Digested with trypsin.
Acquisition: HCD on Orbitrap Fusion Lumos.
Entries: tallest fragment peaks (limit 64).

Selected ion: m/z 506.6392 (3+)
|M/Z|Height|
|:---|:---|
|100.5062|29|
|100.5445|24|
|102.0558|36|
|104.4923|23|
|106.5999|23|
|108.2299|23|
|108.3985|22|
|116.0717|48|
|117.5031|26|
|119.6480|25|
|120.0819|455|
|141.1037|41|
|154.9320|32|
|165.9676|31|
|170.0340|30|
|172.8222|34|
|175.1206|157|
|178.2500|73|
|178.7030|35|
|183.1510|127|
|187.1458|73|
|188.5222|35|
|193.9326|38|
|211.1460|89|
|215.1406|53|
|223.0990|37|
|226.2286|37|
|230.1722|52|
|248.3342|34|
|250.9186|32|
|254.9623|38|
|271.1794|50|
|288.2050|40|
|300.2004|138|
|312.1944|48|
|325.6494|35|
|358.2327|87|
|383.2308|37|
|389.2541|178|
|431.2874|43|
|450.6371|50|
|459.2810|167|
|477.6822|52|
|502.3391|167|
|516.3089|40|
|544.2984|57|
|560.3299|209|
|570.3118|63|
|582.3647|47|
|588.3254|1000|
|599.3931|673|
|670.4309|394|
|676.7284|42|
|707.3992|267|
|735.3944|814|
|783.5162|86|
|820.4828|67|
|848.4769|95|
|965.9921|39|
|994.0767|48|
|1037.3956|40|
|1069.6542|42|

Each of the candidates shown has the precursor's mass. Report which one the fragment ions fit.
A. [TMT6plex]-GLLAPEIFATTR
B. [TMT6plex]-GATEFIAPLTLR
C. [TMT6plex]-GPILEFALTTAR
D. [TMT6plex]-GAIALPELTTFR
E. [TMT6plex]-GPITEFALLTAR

The answer is [TMT6plex]-GATEFIAPLTLR, option B.

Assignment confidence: very high
Interpreted peaks:
mz,ion
588.3254,b4
735.3944,b5
599.3931,y5
120.0819,imm F
670.4309,y6
707.3992,a5
560.3299,a4
389.2541,y3
502.3391,y4
459.2810,b3
175.1206,y1
300.2004,y5 2+
183.1510,internal PL-CO
848.4769,b6
211.1460,internal PL
358.2327,b2
783.5162,y7
187.1458,internal LT-CO
820.4828,a6
570.3118,b4-H2O
215.1406,internal LT
230.1722,intact tag
271.1794,y2-NH3
312.1944,internal PLT
582.3647,y5-NH3
431.2874,a3
288.2050,y2
383.2308,internal APLT
102.0558,imm E